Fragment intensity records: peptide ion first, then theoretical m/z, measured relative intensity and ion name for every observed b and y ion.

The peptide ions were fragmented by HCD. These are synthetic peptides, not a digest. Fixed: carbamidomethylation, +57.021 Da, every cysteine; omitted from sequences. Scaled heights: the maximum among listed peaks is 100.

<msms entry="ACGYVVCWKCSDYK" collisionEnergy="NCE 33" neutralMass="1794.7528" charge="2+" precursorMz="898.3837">
<mass_to_charge>1344.61 1245.54 1146.47 986.44 800.36 782.85 672.27 551.23 452.16 310.18 289.10 232.08 147.11</mass_to_charge>
<relInt>43 94 100 62 55 33 65 39 40 81 93 49 49</relInt>
<ann>"y10" "y9" "y8" "y7" "y6" "y12^2+" "y5" "b5" "b4" "y2" "b3" "b2" "y1"</ann>
</msms>

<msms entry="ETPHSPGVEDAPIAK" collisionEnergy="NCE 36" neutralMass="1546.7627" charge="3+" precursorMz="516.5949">
<mass_to_charge>1083.57 996.54 899.48 842.46 805.38 743.39 706.32 659.34 614.35 610.82 552.24 499.32 498.77 465.21 450.25 428.29 331.23 250.17 231.10 218.15 214.65 147.11</mass_to_charge>
<relInt>5 10 5 3 4 48 16 2 53 2 11 55 2 8 2 100 13 2 9 62 13 15</relInt>
<ann>"y11" "y10" "y9" "y8" "b8" "y7" "b7" "y13^2+" "y6" "y12^2+" "b5" "y5" "y10^2+" "b4" "y9^2+" "y4" "y3" "y5^2+" "b2" "y2" "y4^2+" "y1"</ann>
</msms>

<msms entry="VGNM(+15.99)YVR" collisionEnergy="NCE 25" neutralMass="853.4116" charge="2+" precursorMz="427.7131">
<mass_to_charge>755.35 698.33 584.29 581.24 437.25 418.18 378.18 349.67 292.65 274.19 271.14 175.12 157.10 136.07</mass_to_charge>
<relInt>100 29 22 1 29 2 17 31 6 12 8 15 22 1</relInt>
<ann>"y6" "y5" "y4" "b5" "y3" "b4" "y6^2+" "y5^2+" "y4^2+" "y2" "b3" "y1" "b2" "imm. Y"</ann>
</msms>